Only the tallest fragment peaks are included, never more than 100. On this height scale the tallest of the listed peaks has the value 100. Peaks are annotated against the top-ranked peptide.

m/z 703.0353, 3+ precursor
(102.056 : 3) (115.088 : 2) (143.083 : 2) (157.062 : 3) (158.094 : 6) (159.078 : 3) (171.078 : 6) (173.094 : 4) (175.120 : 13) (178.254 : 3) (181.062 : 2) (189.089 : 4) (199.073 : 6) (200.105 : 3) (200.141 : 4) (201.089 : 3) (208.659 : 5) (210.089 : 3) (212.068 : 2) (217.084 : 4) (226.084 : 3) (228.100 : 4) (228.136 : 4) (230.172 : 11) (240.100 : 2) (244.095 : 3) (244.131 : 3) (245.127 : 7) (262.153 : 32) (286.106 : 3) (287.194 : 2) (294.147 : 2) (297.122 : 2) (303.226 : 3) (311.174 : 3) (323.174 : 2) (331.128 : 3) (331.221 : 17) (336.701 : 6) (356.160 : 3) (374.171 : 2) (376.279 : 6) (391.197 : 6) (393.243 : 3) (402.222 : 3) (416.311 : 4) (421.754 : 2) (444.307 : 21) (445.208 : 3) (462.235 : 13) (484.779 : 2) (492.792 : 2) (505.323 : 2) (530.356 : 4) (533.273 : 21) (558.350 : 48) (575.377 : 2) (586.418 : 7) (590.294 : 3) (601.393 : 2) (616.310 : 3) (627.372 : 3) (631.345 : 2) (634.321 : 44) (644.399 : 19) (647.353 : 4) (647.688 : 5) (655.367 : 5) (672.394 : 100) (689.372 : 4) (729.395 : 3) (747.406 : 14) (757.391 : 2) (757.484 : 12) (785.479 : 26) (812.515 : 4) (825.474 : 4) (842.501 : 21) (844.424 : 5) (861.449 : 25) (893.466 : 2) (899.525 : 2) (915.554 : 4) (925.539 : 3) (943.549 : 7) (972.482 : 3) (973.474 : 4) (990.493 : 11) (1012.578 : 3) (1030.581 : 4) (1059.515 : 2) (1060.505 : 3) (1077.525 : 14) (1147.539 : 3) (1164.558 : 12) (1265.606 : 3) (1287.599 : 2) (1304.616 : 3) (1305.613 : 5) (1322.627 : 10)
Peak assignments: 175.120: y1+ +R | 262.153: y2+ +S | 391.197: y3+ +E | 462.235: y4+ +A | 533.273: y5+ +A | 634.321: y6+ +T | 747.406: y7+ +L | 861.449: y8+ +N | 990.493: y9+ +E | 1077.525: y10+ +S | 1164.558: y11+ +S | 1265.606: y12+ +T | 1322.627: y13+ +G | 331.221: b1+ +[TMT6plex]-T | 444.307: b2+ +I | 558.350: b3+ +N | 672.394: b4+ +N | 785.479: b5+ +L | 842.501: b6+ +G | 943.549: b7+ +T | 1030.581: b8+ +S | 158.094: y1-NH3+ | 245.127: y2-NH3+ | 374.171: y3-NH3+ | 445.208: y4-NH3+ | 616.310: y6-H2O+ | 729.395: y7-H2O+ | 844.424: y8-NH3+ | 972.482: y9-H2O+ | 973.474: y9-NH3+ | 1059.515: y10-H2O+ | 1060.505: y10-NH3+ | 1147.539: y11-NH3+ | 1304.616: y13-H2O+ | 1305.613: y13-NH3+ | 655.367: b4-NH3+ | 825.474: b6-NH3+ | 925.539: b7-H2O+ | 1012.578: b8-H2O+ | 303.226: a1+ | 416.311: a2+ | 530.356: a3+ | 644.399: a4+ | 757.484: a5+ | 915.554: a7+ | 115.088: int(AA-CO) | 143.083: int(AA) | 159.078: int(GT) | 171.078: int(TS-H2O) | 173.094: int(TA) | 189.089: int(TS) | 199.073: int(SE-H2O) | 200.141: int(IN-CO) | 201.089: int(AE) | 217.084: int(SE) | 226.084: int(EN-H2O) | 228.136: int(IN) | 244.095: int(EN) | 244.131: int(TAA) | 331.128: int(SEN) | 102.056: E immonium | 230.172: whole tag
Putative IDs:
* [TMT6plex]-TINNLGTSSENLTAAESR | secure, 99%
PTMs: a TMT 6/10/11-plex tag on the N-terminus
Molecular formula: C83[13C]4H148N25[15N]O34
Explained intensity: 85%
Bond coverage: 17 of 17
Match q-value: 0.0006
From protein: Flagellin (Dhaf_4189, B8FTV4)
Taxon: Desulfitobacterium hafniense
Specificity: one end was not made by the enzyme
Order not shown by the fragments: none

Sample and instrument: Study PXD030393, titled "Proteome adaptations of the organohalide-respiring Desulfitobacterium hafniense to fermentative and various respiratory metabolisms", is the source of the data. The sample derives from Desulfitobacterium hafniense DCB-2. The sample: strain: DCB-2; material: cells; extract: OFF-Gel peptide fraction; fraction: 01. Protease for the digest: trypsin. The spectra come from Orbitrap Fusion Lumos, and fragmentation was by HCD.